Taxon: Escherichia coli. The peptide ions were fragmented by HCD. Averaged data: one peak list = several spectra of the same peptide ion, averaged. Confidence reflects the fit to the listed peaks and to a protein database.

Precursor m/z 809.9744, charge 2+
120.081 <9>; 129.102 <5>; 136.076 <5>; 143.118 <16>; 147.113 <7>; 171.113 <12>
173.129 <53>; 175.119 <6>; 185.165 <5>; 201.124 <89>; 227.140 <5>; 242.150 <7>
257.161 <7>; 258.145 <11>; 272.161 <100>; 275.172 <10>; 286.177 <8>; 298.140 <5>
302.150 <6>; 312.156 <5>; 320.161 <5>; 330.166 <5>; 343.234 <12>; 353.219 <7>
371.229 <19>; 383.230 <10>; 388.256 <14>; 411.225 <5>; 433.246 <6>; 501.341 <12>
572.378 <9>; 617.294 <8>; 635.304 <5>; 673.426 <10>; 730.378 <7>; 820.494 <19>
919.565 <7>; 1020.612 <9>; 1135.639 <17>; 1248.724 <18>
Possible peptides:
1. SLAVLDTVFTALLQK	firm, 99%
Mods: none
Molecular formula: C75H127N17O22
Calculated mass: 1617.9342 Da
Source protein: 3-dehydroquinate synthase (aroB, P07639)
Taxon: Escherichia coli
Order taken from the database: S1-L2
Peak labels: immonium F at 120.081; y(1)-H2O at 129.102; AV-CO internal at 143.118; y(1) at 147.113; AV internal at 171.113; a(2) at 173.129; b(2) at 201.124; LQ internal at 242.150; y(2)-H2O at 257.161; y(2)-NH3 at 258.145; b(3) at 272.161; y(2) at 275.172; TAL internal at 286.177; FTA-H2O internal at 302.150; LDT-H2O internal at 312.156; FTA internal at 320.161; LDT internal at 330.166; a(4) at 343.234; b(4)-H2O at 353.219; b(4) at 371.229; y(3) at 388.256; FTAL internal at 433.246; y(4) at 501.341; y(5) at 572.378; y(6) at 673.426; y(7) at 820.494; y(8) at 919.565; y(9) at 1020.612; y(10) at 1135.639; y(11) at 1248.724